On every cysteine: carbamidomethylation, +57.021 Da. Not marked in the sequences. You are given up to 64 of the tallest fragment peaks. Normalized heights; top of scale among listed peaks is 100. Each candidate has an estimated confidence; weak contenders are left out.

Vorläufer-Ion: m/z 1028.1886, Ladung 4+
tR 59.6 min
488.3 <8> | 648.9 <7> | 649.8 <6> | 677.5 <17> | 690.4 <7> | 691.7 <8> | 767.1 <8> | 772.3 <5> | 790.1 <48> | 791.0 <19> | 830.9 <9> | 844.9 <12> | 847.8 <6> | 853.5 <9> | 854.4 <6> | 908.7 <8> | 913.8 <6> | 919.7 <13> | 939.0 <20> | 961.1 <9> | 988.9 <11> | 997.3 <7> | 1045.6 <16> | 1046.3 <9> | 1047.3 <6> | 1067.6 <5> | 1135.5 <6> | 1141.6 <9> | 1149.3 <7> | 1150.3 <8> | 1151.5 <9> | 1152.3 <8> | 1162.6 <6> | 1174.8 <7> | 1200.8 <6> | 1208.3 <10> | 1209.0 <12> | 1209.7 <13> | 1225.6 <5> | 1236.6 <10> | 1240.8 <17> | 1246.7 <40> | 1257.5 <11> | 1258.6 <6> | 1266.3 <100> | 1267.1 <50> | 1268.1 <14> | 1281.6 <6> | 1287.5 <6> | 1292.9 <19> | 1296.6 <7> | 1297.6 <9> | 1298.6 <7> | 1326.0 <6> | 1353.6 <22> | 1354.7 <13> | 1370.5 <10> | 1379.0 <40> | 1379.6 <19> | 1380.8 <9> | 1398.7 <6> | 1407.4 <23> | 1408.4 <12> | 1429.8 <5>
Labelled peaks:
mz,ion
488.3,y4
690.4,y6 +TT
853.5,y7 +Y
1296.6,y10 +PWC
648.9,y10^2+
1353.6,y11 +G
677.5,y11^2+
790.1,y13^2+ +PQ
1067.6,y18^2+
988.9,b17^2+
1045.6,b18^2+ +N
1151.5,b20^2+ +PD
1209.0,b21^2+ +N
1266.3,b22^2+ +D
1379.0,b24^2+ +PQ
919.7,b24^3+
1407.4,b25^2+ +G
1236.6,y31^3+ or b12-NH3
854.4,y7 iso1
1354.7,y11 iso1
Peptide: FSPATHPSEGLEENYCRNPDNDPQGPWCYTTDPEK selected as M+1 (confidence 0.75); else FSPATHPSEGLEEN(+0.98)YCRNPDNDPQGPWCYTTDPEK (confidence 0.05); else none of these (confidence 0.20)
Either deamidation, or the instrument picked a heavier isotope.

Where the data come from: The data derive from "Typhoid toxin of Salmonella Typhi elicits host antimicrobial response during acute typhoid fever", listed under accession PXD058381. Derived from Homo sapiens. Experimental condition: material: blood plasma, immunodepleted of 14 abundant proteins. Digestion was done with trypsin. MS/MS on LTQ Orbitrap Elite, fragmentation by CID. Fragment m/z values are accurate only to about 0.5.